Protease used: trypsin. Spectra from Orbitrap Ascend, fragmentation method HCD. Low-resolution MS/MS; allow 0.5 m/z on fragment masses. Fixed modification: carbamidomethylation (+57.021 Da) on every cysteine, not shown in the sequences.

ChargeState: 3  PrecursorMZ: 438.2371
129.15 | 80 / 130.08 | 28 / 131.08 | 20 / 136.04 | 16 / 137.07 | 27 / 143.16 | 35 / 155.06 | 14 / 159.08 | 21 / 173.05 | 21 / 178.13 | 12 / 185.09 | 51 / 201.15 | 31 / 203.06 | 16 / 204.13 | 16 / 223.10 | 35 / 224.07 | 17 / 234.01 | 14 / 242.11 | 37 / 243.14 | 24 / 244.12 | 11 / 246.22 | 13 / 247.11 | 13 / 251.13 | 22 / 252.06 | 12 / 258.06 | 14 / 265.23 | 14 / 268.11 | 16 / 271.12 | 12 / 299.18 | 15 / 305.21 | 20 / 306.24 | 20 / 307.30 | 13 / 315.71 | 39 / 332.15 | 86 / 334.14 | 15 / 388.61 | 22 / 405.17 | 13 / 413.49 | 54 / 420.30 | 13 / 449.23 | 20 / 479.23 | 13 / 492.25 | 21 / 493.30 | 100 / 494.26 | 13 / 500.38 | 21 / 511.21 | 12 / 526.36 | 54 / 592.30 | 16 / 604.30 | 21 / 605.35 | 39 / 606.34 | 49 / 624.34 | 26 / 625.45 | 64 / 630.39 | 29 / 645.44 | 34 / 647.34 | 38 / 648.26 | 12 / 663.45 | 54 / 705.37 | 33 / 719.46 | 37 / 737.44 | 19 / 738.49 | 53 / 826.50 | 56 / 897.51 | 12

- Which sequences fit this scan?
  TGSAVAPVHPPNR(+10.01), very strong, 99%

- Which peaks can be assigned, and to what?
  493.30 y(4) | 826.50 y(7) | 185.09 y(1) | 606.34 y(12)++ | 315.71 y(5)++ | 630.39 y(5) | 159.08 b(2) | 449.23 y(8)++ | 299.18 y(2) | 494.26 y(4) iso1 | 246.22 b(3) | 897.51 y(8)

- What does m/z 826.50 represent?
  The ion y(7) accounts for m/z 826.50: the last 7 residues (PVHPPNR), charge 1+.